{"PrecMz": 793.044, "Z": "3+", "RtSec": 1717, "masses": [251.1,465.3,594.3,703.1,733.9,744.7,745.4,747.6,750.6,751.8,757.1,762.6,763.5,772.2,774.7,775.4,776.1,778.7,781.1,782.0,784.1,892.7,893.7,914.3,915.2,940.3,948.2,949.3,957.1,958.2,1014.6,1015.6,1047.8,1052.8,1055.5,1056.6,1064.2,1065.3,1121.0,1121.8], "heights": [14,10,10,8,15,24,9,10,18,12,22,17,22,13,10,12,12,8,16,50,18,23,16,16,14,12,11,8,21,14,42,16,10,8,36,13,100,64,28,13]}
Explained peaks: no ion series assigned
Suggested sequence: no confident match
Observed mass: 2376.110 Da

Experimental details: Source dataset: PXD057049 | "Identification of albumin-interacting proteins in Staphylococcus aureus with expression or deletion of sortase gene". Biological source: Staphylococcus aureus. Albumin-bead pull-down of bacterial protein extracts; SDS-PAGE, 5 gel slices per lane, in-gel trypsin digestion; nano reverse-phase C18 LC-MS/MS on LTQ-Orbitrap Elite, data-dependent top-6, label-free quantification. Recorded for this sample: genotype: wild type; treatment: albumin bait; extract: albumin pull-down. Protease: trypsin. MS instrument: LTQ Orbitrap Elite | fragmentation: CID. Low-resolution MS/MS; allow 0.5 m/z on fragment masses.